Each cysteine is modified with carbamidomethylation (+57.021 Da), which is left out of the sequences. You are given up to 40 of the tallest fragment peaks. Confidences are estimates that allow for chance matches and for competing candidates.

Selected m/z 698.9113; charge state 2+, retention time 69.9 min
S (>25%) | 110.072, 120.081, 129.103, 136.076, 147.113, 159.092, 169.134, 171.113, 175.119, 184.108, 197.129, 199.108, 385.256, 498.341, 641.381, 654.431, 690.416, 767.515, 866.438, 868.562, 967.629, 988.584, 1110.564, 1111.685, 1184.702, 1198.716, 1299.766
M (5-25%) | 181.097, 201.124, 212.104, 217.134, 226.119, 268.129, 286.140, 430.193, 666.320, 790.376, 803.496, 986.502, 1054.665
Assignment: PTSGSVTLGVLPLR 0.99
Modified residues: none | Monoisotopic mass: 1395.8086 Da | Precursor mass error: -0.4 ppm | Explained intensity: 56%
Explained peaks: 171.11 is a2 | 175.12 is y1 | 181.10 is b2-H2O | 199.11 is b2 | 201.12 is VT internal | 268.13 is b3-H2O | 286.14 is b3 | 385.26 is y3 | 430.19 is b5 | 498.34 is y4 | 641.38 is y13-H2O^2+ | 654.43 is y6 | 767.52 is y7 | 868.56 is y8 | 967.63 is y9 | 1054.67 is y10 | 1111.69 is y11 | 1198.72 is y12 | 1299.77 is y13

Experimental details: The biological source of the sample is Homo sapiens. Experimental condition: material: kidney tissue; method: LC-MS/MS, Q Exactive HF. Peptides were fragmented with HCD.